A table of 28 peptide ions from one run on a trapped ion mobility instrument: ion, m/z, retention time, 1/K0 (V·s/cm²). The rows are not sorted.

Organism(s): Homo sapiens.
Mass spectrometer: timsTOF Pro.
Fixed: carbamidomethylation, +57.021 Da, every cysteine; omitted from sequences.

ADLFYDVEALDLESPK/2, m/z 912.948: 90.2 min, 1/K0 1.127
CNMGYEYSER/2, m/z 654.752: 29.8 min, 1/K0 0.952
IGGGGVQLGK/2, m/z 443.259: 20.6 min, 1/K0 0.802
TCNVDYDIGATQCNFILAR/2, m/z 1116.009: 71.6 min, 1/K0 1.229
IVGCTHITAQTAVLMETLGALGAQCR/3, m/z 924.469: 89.7 min, 1/K0 1.038
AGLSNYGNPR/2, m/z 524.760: 25.2 min, 1/K0 0.877
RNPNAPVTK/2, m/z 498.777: 0.2 min, 1/K0 0.821
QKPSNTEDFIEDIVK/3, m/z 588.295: 63.8 min, 1/K0 0.847
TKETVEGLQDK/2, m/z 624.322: 19.5 min, 1/K0 0.937
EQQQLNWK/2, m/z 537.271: 30.4 min, 1/K0 0.876
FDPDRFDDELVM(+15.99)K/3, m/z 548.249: 56.2 min, 1/K0 0.781
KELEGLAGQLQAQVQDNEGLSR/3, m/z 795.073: 62.9 min, 1/K0 0.937
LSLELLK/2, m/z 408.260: 61.8 min, 1/K0 0.772
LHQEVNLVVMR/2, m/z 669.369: 44.7 min, 1/K0 0.959
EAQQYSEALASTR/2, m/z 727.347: 35.6 min, 1/K0 0.992
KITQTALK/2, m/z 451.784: 10.0 min, 1/K0 0.816
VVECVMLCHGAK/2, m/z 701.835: 33.5 min, 1/K0 0.997
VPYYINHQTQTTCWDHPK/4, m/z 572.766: 39.2 min, 1/K0 0.849
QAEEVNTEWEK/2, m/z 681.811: 33.8 min, 1/K0 0.950
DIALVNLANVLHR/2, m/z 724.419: 82.2 min, 1/K0 1.054
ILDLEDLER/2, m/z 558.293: 67.0 min, 1/K0 0.897
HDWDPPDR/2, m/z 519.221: 24.5 min, 1/K0 0.827
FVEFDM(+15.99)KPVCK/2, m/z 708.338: 38.3 min, 1/K0 0.997
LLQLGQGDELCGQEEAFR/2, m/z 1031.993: 67.3 min, 1/K0 1.178
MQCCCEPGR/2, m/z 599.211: 16.5 min, 1/K0 0.867
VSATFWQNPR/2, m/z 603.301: 48.0 min, 1/K0 0.927
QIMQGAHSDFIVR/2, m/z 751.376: 43.1 min, 1/K0 1.074
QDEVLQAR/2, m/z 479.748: 23.7 min, 1/K0 0.836